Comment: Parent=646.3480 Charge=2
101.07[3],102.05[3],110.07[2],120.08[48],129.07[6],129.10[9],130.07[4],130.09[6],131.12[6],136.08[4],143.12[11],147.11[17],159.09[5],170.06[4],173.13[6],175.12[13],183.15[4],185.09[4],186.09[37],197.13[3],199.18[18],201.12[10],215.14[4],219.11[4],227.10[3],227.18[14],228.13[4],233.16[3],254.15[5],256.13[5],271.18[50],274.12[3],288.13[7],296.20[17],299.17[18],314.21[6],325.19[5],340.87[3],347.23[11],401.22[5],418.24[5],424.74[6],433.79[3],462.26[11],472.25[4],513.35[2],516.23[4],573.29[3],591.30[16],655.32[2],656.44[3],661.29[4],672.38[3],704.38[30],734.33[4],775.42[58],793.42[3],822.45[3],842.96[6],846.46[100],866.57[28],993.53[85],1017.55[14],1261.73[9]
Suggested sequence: AGGLFAALEDSLK
Match probability: 99%
Other contenders: n/a
Modifications: none
Formula: C58H94N14O19
Calculated mass: 1290.6820 Da
Error: -0.4 ppm
Bonds covered: 10 of 12
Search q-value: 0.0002
Protein: VSG expression site-associated protein 221A (P04478)
Residues: 123-135
Protein's organism: Trypanosoma brucei
Ion assignments:
- 101.07: a2
- 102.05: imm E
- 120.08: imm F
- 129.07: b2
- 129.10: y1-18
- 130.09: y1-17
- 147.11: y1
- 173.13: internal SL-28
- 186.09: b3
- 201.12: internal SL
- 219.11: internal FA
- 228.13: internal GGL
- 271.18: a4
- 299.17: b4
- 347.23: y3
- 462.26: y4
- 573.29: y5-18
- 591.30: y5
- 704.38: y6
- 775.42: y7
- 846.46: y8
- 993.53: y9

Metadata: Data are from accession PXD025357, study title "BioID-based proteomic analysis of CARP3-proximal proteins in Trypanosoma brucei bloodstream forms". The sample analysed here came from Trypanosoma brucei. The sample: material: cells; time: bloodstream form. The proteins underwent trypsin digestion. Instrument = Q Exactive. Multiply charged fragments may be listed at their singly charged m/z, since the data were charge-deconvoluted.